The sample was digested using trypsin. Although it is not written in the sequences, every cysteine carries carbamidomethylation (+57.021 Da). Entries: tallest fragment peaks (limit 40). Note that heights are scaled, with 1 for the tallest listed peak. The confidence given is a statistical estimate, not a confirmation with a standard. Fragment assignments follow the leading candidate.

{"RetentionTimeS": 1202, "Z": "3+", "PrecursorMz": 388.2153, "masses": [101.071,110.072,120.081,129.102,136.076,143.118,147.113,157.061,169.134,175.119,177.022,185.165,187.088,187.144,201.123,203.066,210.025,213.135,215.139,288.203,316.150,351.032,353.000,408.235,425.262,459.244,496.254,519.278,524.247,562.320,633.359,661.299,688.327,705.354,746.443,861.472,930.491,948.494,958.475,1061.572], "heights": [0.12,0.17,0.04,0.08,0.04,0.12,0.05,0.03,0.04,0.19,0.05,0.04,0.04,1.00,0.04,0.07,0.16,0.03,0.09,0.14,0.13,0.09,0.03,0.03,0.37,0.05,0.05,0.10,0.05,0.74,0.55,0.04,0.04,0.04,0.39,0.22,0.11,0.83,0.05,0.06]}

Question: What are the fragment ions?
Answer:
y1	175.119
y2	288.203
y3	425.262
y3++	213.135
y4	562.320
y5	633.359
y6	746.443
y7	861.472
y8	948.494
b2	215.139
y3-NH3	408.235
y8-H2O	930.491
a2	187.144
LS internal	201.123
SD internal	203.066
LSD internal	316.150
LAHH internal	459.244
imm(H)	110.072

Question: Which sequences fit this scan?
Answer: TLSDLAHHIR
Confidence in the match: 99%

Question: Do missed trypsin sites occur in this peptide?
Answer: No.